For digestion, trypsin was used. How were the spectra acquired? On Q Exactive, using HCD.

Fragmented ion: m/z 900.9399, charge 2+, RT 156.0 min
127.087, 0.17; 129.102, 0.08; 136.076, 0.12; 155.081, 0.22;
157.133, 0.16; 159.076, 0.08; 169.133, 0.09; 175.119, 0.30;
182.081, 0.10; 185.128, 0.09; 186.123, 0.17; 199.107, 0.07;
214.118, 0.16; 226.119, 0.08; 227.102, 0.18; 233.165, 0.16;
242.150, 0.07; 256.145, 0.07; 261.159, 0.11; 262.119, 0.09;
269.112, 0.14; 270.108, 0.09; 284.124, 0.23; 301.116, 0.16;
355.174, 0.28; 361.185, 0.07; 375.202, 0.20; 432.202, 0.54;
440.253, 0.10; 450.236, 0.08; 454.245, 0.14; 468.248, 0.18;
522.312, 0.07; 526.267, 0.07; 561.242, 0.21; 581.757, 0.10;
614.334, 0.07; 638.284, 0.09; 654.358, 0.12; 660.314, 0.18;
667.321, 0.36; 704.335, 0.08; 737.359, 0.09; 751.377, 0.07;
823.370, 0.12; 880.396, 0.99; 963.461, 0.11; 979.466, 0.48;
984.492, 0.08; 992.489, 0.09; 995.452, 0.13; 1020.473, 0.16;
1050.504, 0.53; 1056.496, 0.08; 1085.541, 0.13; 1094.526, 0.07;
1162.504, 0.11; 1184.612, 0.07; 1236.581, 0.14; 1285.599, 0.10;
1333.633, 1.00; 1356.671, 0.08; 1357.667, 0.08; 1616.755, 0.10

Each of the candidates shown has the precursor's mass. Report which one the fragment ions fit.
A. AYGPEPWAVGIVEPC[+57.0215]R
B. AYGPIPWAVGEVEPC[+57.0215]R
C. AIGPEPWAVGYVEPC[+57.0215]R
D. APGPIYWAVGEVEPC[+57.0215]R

C
Matched b and y ions stand at 4 for A, 4 for B, 16 for C and 5 for D.

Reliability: 0.99
Assigned peaks: y1 175.119, y3 432.202, y4 561.242, y5 660.314, y6 823.370, y7 880.396, y8 979.466, y9 1050.504, y10 1236.581, y11 1333.633, y11(2+) 667.321, y14 1616.755, b2 185.128, b3 242.150, b5 468.248, b7 751.377, b5-H2O 450.236, a2 157.133, a5 440.253, int. GP-CO 127.087, int. GP 155.081, int. PE-CO 199.107, int. PE 227.102, int. GPE 284.124, int. PWA 355.174, int. PWAV 454.245, immonium Y 136.076